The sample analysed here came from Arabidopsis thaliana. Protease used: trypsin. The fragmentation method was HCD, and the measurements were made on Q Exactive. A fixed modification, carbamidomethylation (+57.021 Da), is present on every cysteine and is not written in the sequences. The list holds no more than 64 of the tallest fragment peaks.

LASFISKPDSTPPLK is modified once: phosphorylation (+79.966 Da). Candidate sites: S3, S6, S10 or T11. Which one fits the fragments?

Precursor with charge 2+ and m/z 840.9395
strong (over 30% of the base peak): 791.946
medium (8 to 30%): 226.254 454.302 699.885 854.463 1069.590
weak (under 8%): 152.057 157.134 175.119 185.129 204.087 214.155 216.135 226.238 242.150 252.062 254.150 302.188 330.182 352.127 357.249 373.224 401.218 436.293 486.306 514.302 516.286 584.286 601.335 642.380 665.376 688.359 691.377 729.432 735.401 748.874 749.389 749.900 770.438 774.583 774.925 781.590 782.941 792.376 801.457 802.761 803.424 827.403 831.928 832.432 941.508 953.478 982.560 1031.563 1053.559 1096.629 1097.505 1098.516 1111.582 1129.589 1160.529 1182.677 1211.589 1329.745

It sits on S3: LAS[+79.9663]FISKPDSTPPLK. Checked against y12²⁺ at 665.376, y10 at 1069.590 and y11 at 1182.677: S3 fits, no fit for S6. A modification at S3 accounts for y12²⁺ at 665.376, y8 at 854.463 and y10 at 1069.590, whereas one at S10 does not. y12²⁺ at 665.376, y8 at 854.463 and y10 at 1069.590: consistent with S3, not with T11.

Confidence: very likely
Peaks accounted for: y3 at 357.249; y4 at 454.302; y6 at 642.380; y8 at 854.463; y9 at 982.560; y10 at 1069.590; y11 at 1182.677; y12 at 1329.745; y12²⁺ at 665.376; y13²⁺ at 748.874; b2 at 185.129; b3 at 352.127; b7 at 827.403; y4-H2O at 436.293; y13-H3PO4²⁺ at 699.885; y14-H3PO4²⁺ at 735.401; b3-H3PO4 at 254.150; b4-H3PO4 at 401.218; b5-H3PO4 at 514.302; b6-H3PO4 at 601.335; b7-H3PO4 at 729.432; b9-H3PO4 at 941.508; b11-H3PO4 at 1129.589; a2 at 157.134; prec-H3PO4²⁺ at 791.946; prec-H2O²⁺ at 831.928; internal-SK at 216.135; prec-H2O²⁺ isotope at 832.432